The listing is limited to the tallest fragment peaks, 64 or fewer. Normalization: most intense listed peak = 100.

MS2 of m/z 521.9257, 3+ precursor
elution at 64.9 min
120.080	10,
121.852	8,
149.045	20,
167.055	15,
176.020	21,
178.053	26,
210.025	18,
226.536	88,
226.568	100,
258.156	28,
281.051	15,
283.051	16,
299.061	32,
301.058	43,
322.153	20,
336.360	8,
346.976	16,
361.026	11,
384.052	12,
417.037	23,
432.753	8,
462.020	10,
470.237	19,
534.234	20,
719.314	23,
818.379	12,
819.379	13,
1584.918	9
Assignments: 322.153: y2 +M[Oxidation]R | 534.234: y4 +PD | 719.314: b6 | 818.379: b7 +V | 258.156: y2-CH4SO | 470.237: y4-CH4SO | 120.080: imm(F) | 819.379: b7 isotope
Leading candidate: GYHDVFVVLPDM[Oxidation]R
Assignment confidence: 90%
Runners-up: none found
Modified residues: oxidation on M12; Molecular formula: C71H106N18O20S; Share of listed intensity explained: 23%; Cleavages seen: 4 of 12; Observed mass: 1562.755 Da; Residues the ladder does not order: G1-F6, V8-L9, P10-D11, M12-R13

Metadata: The biological material was derived from Fervidobacterium changbaicum. The sample: strain: CBS-1; genome: CP026721. Enzymatic digestion was performed using trypsin. Acquisition was done on Orbitrap Exploris 480.